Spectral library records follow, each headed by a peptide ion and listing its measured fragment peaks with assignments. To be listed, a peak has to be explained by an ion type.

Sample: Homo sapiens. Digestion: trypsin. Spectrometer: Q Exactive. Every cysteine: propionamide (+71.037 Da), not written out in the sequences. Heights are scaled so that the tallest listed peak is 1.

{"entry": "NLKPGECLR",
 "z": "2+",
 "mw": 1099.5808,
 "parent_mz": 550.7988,
 "mass_to_charge": [70.066,84.045,84.081,86.097,102.055,175.119,200.139,228.134,339.202,462.250,648.315,745.364,873.455],
 "rel": [0.157,0.052,0.255,0.303,0.043,0.182,0.588,0.101,0.040,0.043,0.052,1.000,0.291],
 "ann": ["immonium P","immonium E-H2O","immonium K-NH3","immonium L/I","immonium E","y1","a2","b2","b3-NH3","y3","y5","y6","y7"]}
Assignment confidence: 99%

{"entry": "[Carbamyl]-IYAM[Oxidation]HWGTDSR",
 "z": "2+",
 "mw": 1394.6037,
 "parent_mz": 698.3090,
 "mass_to_charge": [74.060,86.097,110.071,129.102,136.076,157.097,159.076,175.119,262.150,320.160,391.197,535.247,538.732,721.324,858.383,941.423,1175.525,1239.515],
 "rel": [0.081,0.910,0.310,0.661,0.582,0.179,0.113,0.172,1.000,0.208,0.101,0.253,0.068,0.262,0.276,0.085,0.152,0.153],
 "ann": ["immonium T","immonium L/I","immonium H","a1","immonium Y","b1","int. GT","y1","y2","b2","b3","y5","y9++","y6","y7","y8-CH4SO","y10-CH4SO","y10"]}
Assignment confidence: 90%